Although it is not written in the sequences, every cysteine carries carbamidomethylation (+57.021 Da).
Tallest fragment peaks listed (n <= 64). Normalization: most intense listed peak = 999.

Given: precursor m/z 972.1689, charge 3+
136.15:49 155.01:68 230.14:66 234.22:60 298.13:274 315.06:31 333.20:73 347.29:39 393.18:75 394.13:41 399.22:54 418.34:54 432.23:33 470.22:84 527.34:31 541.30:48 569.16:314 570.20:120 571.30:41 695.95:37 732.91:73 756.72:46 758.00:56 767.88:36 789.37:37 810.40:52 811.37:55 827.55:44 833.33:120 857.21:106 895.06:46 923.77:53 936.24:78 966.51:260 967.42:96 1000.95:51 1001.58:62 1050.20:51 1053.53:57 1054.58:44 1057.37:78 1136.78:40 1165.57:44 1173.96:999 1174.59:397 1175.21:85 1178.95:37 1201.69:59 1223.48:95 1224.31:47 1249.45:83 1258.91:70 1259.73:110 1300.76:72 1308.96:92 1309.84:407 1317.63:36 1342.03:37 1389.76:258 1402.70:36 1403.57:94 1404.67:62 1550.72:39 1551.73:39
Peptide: HCTAVPTCPAELLRPIHEIATEAISK (confidence 0.90)
Calculated mass: 2913.4841 Da | Bonds covered: 7 of 25 | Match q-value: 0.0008 | Protein match: Vitellogenin 5 precursor (vtg5, A0A8M1N6R0) | Protein's organism: Danio rerio
Annotated peaks: 234.22 = y2 | 298.13 = b2 | 347.29 = y3 | 399.22 = b3 | 418.34 = y4 | 470.22 = b4 | 569.16 = b5 | 570.20 = b5 isotope | 833.33 = b22+++ | 857.21 = b23+++ | 966.51 = precursor-H2O+++ | 1173.96 = y21++ | 1223.48 = y22++ | 1249.45 = b22++ | 1258.91 = y23++ | 1308.96 = y12 or y24++

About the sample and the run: Material from Danio rerio was analysed. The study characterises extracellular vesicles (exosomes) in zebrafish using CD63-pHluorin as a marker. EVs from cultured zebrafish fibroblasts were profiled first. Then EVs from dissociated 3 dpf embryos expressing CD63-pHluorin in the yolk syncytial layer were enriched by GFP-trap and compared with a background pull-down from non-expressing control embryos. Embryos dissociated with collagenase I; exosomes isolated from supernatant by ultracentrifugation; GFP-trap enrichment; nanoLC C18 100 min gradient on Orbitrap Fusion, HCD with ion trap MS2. Experimental condition: material: extracellular vesicles. Proteins were proteolysed with trypsin. For these measurements the instrument was LTQ Orbitrap and fragmentation was done by HCD. Fragment tolerance: 0.5 m/z.